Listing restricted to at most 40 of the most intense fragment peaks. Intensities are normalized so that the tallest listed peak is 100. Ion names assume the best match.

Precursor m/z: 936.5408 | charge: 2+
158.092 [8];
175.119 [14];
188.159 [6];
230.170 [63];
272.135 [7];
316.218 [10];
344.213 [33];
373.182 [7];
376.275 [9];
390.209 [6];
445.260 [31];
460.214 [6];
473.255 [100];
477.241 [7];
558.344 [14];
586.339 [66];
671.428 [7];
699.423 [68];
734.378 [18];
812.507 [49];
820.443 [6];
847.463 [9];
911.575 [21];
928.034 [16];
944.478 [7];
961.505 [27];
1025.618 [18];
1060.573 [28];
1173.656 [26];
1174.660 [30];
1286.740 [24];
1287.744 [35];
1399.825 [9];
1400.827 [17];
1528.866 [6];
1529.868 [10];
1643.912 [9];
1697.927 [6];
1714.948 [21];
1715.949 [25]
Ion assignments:
mz,ion
175.12,y1
390.21,y4
477.24,y5
734.38,y8
847.46,y9
961.51,y10
1060.57,y11
1173.66,y12
1286.74,y13
1399.83,y14
1528.87,y15
344.21,b1
473.26,b2
586.34,b3
699.42,b4
812.51,b5
911.58,b6
1025.62,b7
158.09,y1-NH3
272.14,y3-NH3
373.18,y4-NH3
460.21,y5-NH3
944.48,y10-NH3
316.22,a1
445.26,a2
558.34,a3
671.43,a4
928.03,precursor-NH3^2
230.17,whole tag
1174.66,y12+i
1287.74,y13+i
1529.87,y15+i
ID: [TMT6plex]-NEILLVNIGSLSTGGR
Match confidence: 0.99
Mods: a TMT 6/10/11-plex tag on the N-terminus
Elemental formula: C78[13C]4H143N22[15N]O26
Calculated monoisotopic mass: 1871.0679 Da
Backbone bonds with an ion: 11 of 15
Taxon: Drosophila melanogaster
Order not fixed by the main ion series: G9-L11, T13-G15

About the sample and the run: In terms of species, the sample is from Drosophila melanogaster. The sample: run type: fraction series; strain: w1118; material: thorax (skeletal muscle), male; mixed conditions: age 1 week and 8 weeks; fraction: 6. enzyme=trypsin. Data were collected with HCD fragmentation on Orbitrap Fusion.